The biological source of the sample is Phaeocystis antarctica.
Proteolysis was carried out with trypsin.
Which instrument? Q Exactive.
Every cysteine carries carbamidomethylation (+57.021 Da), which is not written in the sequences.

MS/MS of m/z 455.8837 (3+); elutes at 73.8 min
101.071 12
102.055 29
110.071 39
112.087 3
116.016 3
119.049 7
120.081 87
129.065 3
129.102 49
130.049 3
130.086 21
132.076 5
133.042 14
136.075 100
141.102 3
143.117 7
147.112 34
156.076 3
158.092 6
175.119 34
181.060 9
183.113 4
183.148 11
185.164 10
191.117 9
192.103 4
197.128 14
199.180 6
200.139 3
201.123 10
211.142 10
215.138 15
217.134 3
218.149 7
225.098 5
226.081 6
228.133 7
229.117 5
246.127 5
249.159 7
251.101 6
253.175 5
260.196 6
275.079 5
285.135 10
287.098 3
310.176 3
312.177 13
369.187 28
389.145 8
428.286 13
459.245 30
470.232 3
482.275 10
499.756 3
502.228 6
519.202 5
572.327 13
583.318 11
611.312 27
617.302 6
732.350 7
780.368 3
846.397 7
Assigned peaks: 175.119 (y1), 312.177 (y2), 459.245 (y3), 572.327 (y4), 732.350 (y5), 846.397 (y6), 158.092 (y1-NH3), 226.081 (b2-H2O), 389.145 (b3-H2O), 502.228 (b4-H2O), 101.071 (a1), 200.139 (LN-CO internal), 228.133 (LN internal), 275.079 (NC internal), 285.135 (FH internal), 110.071 (imm. H), 112.087 (imm. R-NH3), 120.081 (imm. F), 133.042 (imm. C(cam)), 136.075 (imm. Y)
Possible peptides:
1. QDYLNCLFHR, 99%
Mods: only the fixed ones | Mass error: -0.2 ppm | Matched intensity: 49% | Bond coverage: 6 of 9 | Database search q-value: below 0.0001 | Source protein: FAD-dependent oxidoreductase domain-containing protein 1 (PANT1444_LOCUS49, A0A7S0DV94) | Position in protein: 344-353 | Species: Phaeocystis antarctica